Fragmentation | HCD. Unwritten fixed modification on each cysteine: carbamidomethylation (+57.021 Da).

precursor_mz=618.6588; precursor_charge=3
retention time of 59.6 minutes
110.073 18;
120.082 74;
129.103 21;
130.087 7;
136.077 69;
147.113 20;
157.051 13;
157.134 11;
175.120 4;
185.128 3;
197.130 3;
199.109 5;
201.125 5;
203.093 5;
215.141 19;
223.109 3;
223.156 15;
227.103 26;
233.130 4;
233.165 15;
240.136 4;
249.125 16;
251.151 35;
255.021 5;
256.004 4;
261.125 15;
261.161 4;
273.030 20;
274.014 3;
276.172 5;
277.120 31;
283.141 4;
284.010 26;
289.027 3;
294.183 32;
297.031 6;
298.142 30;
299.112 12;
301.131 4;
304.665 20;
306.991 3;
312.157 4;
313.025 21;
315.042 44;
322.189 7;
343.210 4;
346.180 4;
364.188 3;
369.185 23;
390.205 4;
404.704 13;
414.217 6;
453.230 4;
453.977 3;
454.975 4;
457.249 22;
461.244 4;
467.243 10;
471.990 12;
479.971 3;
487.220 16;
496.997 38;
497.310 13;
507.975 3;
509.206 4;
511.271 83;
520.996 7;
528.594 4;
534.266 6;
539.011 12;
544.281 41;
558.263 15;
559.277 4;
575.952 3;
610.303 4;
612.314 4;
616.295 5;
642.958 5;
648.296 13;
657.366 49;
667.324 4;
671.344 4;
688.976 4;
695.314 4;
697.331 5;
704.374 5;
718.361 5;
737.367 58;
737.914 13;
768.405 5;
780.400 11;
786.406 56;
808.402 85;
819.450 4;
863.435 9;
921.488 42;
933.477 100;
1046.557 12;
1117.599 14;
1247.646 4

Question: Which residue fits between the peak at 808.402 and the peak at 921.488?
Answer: Observed 113.086, residue mass 113.084, matched to leucine or isoleucine (L/I).

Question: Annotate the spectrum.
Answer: immonium H = 110.073; immonium F = 120.082; y1-H2O = 129.103; y1-NH3 = 130.087; immonium Y = 136.077; y1 = 147.113; int. AI-CO = 157.134; int. AI = 185.128; int. PE-CO = 199.109; int. IS = 201.125; a2 = 223.156; int. PE = 227.103; int. PY-CO = 233.130; int. IF-CO = 233.165; int. FE-CO = 249.125; b2 = 251.151; int. PY = 261.125; int. IF = 261.161; y2-H2O = 276.172; int. FE = 277.120; y2 = 294.183; int. PEA = 298.142; b5++ = 304.665; int. ISY-H2O = 346.180; int. ISY = 364.188; b6++ = 369.185; int. IFE = 390.205; b7++ = 404.704; y3 = 457.249; b8++ = 461.244; y7++ = 467.243; int. PYPE = 487.220; b4 = 511.271; y4 = 544.281; int. PYPEA = 558.263; y5 = 657.366; int. PYPEAI = 671.344; b6 = 737.367; y6-H2O = 768.405; y6 = 786.406; b7 = 808.402; b8 = 921.488; y7 = 933.477; y8 = 1046.557; y9 = 1117.599

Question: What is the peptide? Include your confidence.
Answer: HLPYPEAIFEISYFK
Estimated confidence: 99%
Alternative assignments: none

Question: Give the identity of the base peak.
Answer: m/z 933.477 represents y7, namely the last 7 residues (FEISYFK), charge 1+.

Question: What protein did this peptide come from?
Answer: NAD-dependent protein deacetylase sirtuin-2 (SIRT2, Q8IXJ6), residues 111 to 125.

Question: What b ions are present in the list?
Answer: b2, b4, b5, b6, b7 and b8.